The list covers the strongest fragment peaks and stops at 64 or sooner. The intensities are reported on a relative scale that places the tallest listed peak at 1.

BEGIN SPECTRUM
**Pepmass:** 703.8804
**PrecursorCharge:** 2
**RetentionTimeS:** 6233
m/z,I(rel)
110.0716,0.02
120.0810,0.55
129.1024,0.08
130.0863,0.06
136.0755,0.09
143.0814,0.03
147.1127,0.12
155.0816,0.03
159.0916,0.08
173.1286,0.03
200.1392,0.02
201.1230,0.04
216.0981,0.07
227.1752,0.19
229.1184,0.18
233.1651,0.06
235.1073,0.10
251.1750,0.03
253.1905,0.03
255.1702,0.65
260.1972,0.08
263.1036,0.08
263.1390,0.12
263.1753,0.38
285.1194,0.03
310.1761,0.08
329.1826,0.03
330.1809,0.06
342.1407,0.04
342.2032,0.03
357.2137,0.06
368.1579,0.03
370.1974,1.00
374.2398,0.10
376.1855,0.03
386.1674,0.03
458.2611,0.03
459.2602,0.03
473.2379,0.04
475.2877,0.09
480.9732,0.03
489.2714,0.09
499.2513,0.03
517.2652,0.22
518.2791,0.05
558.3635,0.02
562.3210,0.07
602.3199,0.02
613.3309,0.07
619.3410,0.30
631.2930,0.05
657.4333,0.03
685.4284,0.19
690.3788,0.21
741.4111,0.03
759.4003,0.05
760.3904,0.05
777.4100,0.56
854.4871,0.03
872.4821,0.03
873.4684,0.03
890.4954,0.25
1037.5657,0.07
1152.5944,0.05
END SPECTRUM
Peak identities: 120.0810 (immonium F), 129.1024 (y1-H2O), 130.0863 (y1-NH3), 147.1127 (y1), 173.1286 (internal LS-CO), 201.1230 (internal LS), 216.0981 (internal TN), 227.1752 (a2), 229.1184 (internal ID), 235.1073 (internal DF-CO), 255.1702 (b2), 260.1972 (y2), 263.1036 (internal DF), 310.1761 (y6++), 329.1826 (internal TNL), 342.2032 (a3), 357.2137 (y3-NH3), 370.1974 (b3), 374.2398 (y3), 376.1855 (internal IDF), 458.2611 (y4-NH3), 475.2877 (y4), 489.2714 (a4), 499.2513 (b4-H2O), 517.2652 (b4), 562.3210 (y5), 602.3199 (y6-NH3), 619.3410 (y6), 690.3788 (y7), 759.4003 (y8-H2O), 760.3904 (y8-NH3), 777.4100 (y8), 872.4821 (y9-H2O), 873.4684 (y9-NH3), 890.4954 (y9), 1037.5657 (y10), 1152.5944 (y11)
Peptide call: (+27.99)-LIDFLSAGSTNLK
Confidence: highly likely
Modified residues: formylation on the N-terminus | Elemental formula: C63H103N15O21 | Monoisotopic mass: 1405.7453 Da | Precursor error: +0.7 ppm | Matched intensity: 78% | Cleavages seen: 11 of 12 | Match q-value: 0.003 | Residues whose order the peaks leave open: L1-I2

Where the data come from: Sample organism: Drosophila melanogaster. The sample was digested using trypsin. Instrument: Q Exactive; fragmentation: HCD.